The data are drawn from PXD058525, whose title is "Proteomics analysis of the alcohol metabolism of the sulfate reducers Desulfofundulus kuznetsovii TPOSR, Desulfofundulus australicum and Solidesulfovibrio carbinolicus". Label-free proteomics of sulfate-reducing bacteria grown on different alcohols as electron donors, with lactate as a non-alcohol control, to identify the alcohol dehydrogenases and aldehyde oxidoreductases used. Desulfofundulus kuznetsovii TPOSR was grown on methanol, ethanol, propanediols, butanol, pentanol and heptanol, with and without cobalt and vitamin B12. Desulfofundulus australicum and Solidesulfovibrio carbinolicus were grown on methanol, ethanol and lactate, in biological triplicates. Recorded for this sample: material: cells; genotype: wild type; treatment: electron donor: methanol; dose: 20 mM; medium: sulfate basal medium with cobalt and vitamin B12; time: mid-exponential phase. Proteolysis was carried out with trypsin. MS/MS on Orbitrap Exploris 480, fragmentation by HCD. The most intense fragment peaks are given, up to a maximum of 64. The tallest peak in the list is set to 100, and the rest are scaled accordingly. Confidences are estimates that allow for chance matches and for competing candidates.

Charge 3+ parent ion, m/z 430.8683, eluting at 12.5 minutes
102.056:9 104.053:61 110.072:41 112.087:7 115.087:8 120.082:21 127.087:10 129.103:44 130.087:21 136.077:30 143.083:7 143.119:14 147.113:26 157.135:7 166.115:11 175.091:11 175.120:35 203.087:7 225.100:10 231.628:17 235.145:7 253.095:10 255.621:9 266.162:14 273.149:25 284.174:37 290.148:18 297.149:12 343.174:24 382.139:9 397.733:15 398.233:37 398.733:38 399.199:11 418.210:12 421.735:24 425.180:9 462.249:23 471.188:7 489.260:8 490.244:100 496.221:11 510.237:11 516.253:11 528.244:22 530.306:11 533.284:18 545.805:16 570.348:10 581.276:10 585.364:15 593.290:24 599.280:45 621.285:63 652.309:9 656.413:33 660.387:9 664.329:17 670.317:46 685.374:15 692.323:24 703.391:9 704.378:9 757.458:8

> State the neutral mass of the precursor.
1289.583 Da, from (m/z − 1.00728) × 3.

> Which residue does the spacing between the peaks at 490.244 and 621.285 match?
The gap amounts to 131.041; the matching residue is methionine (M) at residue mass 131.040.

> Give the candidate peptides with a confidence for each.
* ARDFMAAEDHK - 0.99

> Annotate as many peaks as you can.
y1 at 147.11 | y2 at 284.17 | y3 at 399.20 | y4 at 528.24 | y5 at 599.28 | y6 at 670.32 | b3 at 343.17 | b4 at 490.24 | b5 at 621.29 | b6 at 692.32 | y1-H2O at 129.10 | y1-NH3 at 130.09 | y2-H2O at 266.16 | y4-H2O at 510.24 | y4-H2O^2 at 255.62 | y5-H2O at 581.28 | y6-H2O at 652.31 | a4 at 462.25 | a5 at 593.29 | a6 at 664.33 | int. AA-CO at 115.09 | int. AA at 143.08 | int. MA-CO at 175.09 | int. MA at 203.09 | int. DH-CO at 225.10 | int. DH at 253.10 | int. EDH at 382.14 | imm. E at 102.06 | imm. M at 104.05 | imm. H at 110.07 | imm. R-NH3 at 112.09 | imm. F at 120.08

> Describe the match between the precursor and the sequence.
With a calculated m/z of 430.8680, the error comes to +0.6 ppm.

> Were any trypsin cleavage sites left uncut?
Yes; the enzyme missed 1, after R2.

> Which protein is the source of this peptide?
Uncharacterized protein (C3Y92_02960, A0A4P6HHK8, Solidesulfovibrio carbinolicus), residues 35 to 45.

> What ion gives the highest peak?
m/z 490.244 is labelled b4, which refers to the first 4 residues (ARDF), charge 1+.